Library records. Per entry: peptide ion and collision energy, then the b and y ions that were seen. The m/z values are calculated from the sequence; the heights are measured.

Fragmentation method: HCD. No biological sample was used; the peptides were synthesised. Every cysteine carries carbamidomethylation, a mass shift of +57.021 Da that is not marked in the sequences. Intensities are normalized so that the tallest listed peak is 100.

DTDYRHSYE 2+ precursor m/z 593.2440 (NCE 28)
969.406  53 <y7> / 875.364  50 <b7> / 854.379  36 <y6> / 788.332  45 <b6> / 691.316  24 <y5> / 651.273  17 <b5> / 535.731  70 <y8++> / 535.215  13 <y4> / 519.717  83 <b8++> / 485.207  34 <y7++>
438.186  100 <b7++> / 427.693  21 <y6++> / 398.156  11 <y3> / 394.670  19 <b6++> / 332.109  20 <b3> / 311.124  43 <y2> / 217.082  13 <b2> / 148.060  18 <y1>

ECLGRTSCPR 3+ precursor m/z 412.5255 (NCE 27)
620.282  3 <y5> / 553.763  11 <y9++> / 519.234  3 <y4> / 473.748  77 <y8++> / 432.202  3 <y3> / 417.206  100 <y7++> / 388.695  3 <y6++> / 290.081  2 <b2> / 272.172  4 <y2> / 175.119  1 <y1>

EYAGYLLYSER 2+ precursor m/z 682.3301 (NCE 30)
1234.610  1 <y10> / 1071.547  79 <y9> / 1000.510  72 <y8> / 943.488  26 <y7> / 780.425  100 <y6> / 697.319  2 <b6> / 667.341  97 <y5> / 584.235  4 <b5> / 554.257  72 <y4> / 421.172  5 <b4>
391.194  29 <y3> / 364.150  5 <b3> / 334.174  5 <y5++> / 304.162  5 <y2> / 293.113  29 <b2> / 175.119  12 <y1>

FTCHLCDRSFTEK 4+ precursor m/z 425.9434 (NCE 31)
1155.546  8 <y9> / 1042.462  17 <y8> / 882.432  2 <y7> / 726.822  14 <y11++> / 713.306  8 <b11++> / 662.782  6 <b10++> / 646.806  100 <y10++> / 611.304  5 <y5> / 589.247  11 <b9++> / 578.277  66 <y9++>
546.213  2 <b4> / 521.735  32 <y8++> / 518.566  74 <y12+++> / 484.883  54 <y11+++> / 441.719  4 <y7++> / 431.540  34 <y10+++> / 384.206  6 <y6++> / 377.203  6 <y3> / 276.155  7 <y2> / 273.610  1 <b4++>
249.123  5 <b2> / 147.113  42 <y1>

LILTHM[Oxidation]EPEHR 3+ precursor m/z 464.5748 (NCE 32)
1052.458  4 <y8> / 951.410  8 <y7> / 814.351  39 <y6> / 667.316  38 <y5> / 639.817  28 <y10++> / 583.275  86 <y9++> / 538.273  73 <y4> / 526.733  60 <y8++> / 476.209  100 <y7++> / 441.220  4 <y3>
407.679  4 <y6++> / 312.178  53 <y2> / 269.640  6 <y4++> / 227.175  36 <b2> / 175.119  30 <y1>

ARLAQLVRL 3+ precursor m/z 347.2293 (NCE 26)
653.409  3 <b6> / 628.414  8 <y5> / 540.325  42 <b5> / 500.355  86 <y4> / 412.267  56 <b4> / 387.271  100 <y3> / 341.230  42 <b3> / 288.203  19 <y2> / 270.666  4 <b5++> / 250.681  2 <y4++>
228.146  25 <b2> / 206.637  2 <b4++> / 194.139  2 <y3++> / 132.102  3 <y1>

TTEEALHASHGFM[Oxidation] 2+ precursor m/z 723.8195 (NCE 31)
1281.586  11 <b12> / 1244.536  20 <y11> / 1134.517  14 <b11> / 1115.494  18 <y10> / 1077.496  17 <b10> / 986.451  31 <y9> / 940.437  18 <b9> / 915.414  39 <y8> / 853.405  18 <b8> / 802.330  89 <y7>
782.368  25 <b7> / 673.296  27 <y12++> / 665.271  58 <y6> / 645.309  13 <b6> / 641.297  49 <b12++> / 622.772  34 <y11++> / 594.234  32 <y5> / 567.762  54 <b11++> / 558.251  15 <y10++> / 539.252  14 <b10++>
532.225  26 <b5> / 507.202  29 <y4> / 493.729  7 <y9++> / 461.188  23 <b4> / 458.211  9 <y8++> / 401.669  8 <y7++> / 370.143  26 <y3> / 332.145  14 <b3> / 313.122  28 <y2> / 203.103  37 <b2>
166.053  100 <y1>

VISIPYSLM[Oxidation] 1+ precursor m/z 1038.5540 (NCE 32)
739.370  4 <y6> / 626.285  100 <y5> / 529.233  5 <y4> / 413.276  1 <b4> / 366.169  13 <y3> / 300.192  15 <b3> / 279.137  12 <y2> / 213.160  9 <b2> / 166.053  26 <y1>

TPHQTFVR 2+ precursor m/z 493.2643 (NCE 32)
787.421  23 <y6> / 650.362  49 <y5> / 522.303  27 <y4> / 442.741  15 <y7++> / 421.256  3 <y3> / 394.214  100 <y6++> / 336.167  3 <b3> / 199.108  4 <b2> / 175.119  9 <y1>

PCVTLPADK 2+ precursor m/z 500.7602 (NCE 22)
903.460  57 <y8> / 854.408  13 <b8> / 743.430  100 <y7> / 739.381  4 <b7> / 644.361  57 <y6> / 571.291  22 <b5> / 543.314  13 <y5> / 458.207  9 <b4> / 452.234  17 <y8++> / 430.230  48 <y4>
357.159  35 <b3> / 262.140  9 <y2> / 258.091  78 <b2> / 147.113  17 <y1>

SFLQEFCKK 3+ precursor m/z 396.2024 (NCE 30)
952.492  6 <y7> / 839.408  42 <y6> / 711.349  100 <y5> / 582.307  39 <y4> / 550.284  6 <y8++> / 476.750  58 <y7++> / 435.238  29 <y3> / 420.208  23 <y6++> / 348.192  3 <b3> / 291.657  6 <y4++>
275.208  23 <y2> / 235.108  32 <b2> / 147.113  19 <y1>